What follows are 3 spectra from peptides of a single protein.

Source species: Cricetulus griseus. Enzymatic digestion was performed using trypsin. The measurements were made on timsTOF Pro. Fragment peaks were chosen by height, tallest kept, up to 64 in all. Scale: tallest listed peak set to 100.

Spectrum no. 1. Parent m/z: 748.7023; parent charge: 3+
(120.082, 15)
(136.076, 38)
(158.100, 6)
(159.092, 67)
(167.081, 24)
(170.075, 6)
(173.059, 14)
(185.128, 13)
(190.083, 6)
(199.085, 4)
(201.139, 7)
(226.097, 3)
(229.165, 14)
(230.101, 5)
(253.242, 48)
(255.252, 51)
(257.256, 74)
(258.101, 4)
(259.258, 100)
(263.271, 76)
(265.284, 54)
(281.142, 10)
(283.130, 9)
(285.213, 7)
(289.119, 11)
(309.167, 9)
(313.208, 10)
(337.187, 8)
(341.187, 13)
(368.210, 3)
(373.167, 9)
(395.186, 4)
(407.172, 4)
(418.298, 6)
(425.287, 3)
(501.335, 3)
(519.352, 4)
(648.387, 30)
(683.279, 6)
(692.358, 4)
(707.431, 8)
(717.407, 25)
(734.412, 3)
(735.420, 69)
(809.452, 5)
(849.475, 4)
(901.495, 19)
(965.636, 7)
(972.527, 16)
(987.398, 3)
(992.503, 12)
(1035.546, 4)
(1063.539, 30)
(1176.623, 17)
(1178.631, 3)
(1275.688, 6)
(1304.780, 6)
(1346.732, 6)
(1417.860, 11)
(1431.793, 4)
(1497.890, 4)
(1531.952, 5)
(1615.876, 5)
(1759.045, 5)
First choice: (tmtpro)-LTESPC(cam)ALVASQYGWSGN - 99%
Assigned peaks: 190.083: y2; 683.279: y6; 418.298: b1; 648.387: b3; 735.420: b4; 992.503: b6; 1063.539: b7; 1176.623: b8; 1275.688: b9; 1346.732: b10; 501.335: b2-H2O; 717.407: b4-H2O; 1035.546: a7; 407.172: YGW internal; 136.076: imm(Y); 159.092: imm(W)

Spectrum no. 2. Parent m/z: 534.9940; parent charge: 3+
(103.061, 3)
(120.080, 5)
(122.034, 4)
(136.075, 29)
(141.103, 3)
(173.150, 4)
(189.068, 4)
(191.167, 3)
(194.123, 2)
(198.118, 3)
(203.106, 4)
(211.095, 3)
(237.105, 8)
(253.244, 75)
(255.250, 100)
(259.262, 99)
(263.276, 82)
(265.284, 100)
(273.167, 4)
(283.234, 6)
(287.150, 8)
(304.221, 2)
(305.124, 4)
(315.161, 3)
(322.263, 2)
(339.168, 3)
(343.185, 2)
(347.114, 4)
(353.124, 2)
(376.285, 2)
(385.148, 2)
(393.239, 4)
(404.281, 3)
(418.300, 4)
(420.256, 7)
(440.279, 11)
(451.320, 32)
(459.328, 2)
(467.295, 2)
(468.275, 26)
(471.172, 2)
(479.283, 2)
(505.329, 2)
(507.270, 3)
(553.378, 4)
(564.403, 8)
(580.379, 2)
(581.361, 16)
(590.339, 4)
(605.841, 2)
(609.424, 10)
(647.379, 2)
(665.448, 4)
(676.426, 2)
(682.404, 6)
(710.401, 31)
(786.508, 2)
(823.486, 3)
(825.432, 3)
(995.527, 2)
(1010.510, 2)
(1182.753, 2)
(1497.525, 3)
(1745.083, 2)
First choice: (tmtpro)-YLELDTIK(tmtpro) - 99%
Assigned peaks: 451.320: y1; 564.403: y2; 665.448: y3; 468.275: b1; 581.361: b2; 710.401: b3; 823.486: b4; 440.279: a1; 682.404: a3; 136.075: imm(Y)

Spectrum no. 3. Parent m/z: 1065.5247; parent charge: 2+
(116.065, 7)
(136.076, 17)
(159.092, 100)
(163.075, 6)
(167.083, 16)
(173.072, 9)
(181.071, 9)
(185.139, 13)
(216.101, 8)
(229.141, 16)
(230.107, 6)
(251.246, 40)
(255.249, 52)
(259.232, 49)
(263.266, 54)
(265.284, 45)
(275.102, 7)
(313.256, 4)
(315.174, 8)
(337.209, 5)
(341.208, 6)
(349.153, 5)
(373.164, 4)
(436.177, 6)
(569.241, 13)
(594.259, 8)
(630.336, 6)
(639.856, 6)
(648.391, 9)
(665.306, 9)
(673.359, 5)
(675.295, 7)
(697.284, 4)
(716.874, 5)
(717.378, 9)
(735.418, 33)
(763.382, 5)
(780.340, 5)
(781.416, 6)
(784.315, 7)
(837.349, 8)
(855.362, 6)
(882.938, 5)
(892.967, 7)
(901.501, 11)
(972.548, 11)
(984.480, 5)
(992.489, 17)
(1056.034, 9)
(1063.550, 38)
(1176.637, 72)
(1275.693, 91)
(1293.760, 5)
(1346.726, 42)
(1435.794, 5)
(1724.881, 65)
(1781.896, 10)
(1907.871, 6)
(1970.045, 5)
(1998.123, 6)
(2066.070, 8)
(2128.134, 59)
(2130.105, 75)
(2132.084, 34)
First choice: (tmtpro)-LTESPC(cam)ALVASQYGWSG - 99%
Assigned peaks: 349.153: y3; 569.241: y5; 697.284: y6; 784.315: y7; 855.362: y8; 648.391: b3; 735.418: b4; 992.489: b6; 1063.550: b7; 1176.637: b8; 1275.693: b9; 1346.726: b10; 1724.881: b13; 1781.896: b14; 837.349: y8-H2O; 136.076: imm(Y); 159.092: imm(W)

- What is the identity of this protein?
  Endoplasmin (Hsp90b1, G3HQM6).

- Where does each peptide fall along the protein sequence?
  YLELDTIK (258-265), LTESPCALVASQYGWSG (640-656), LTESPCALVASQYGWSGN (640-657).

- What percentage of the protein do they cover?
  3% coverage, from 26 of 803 residues.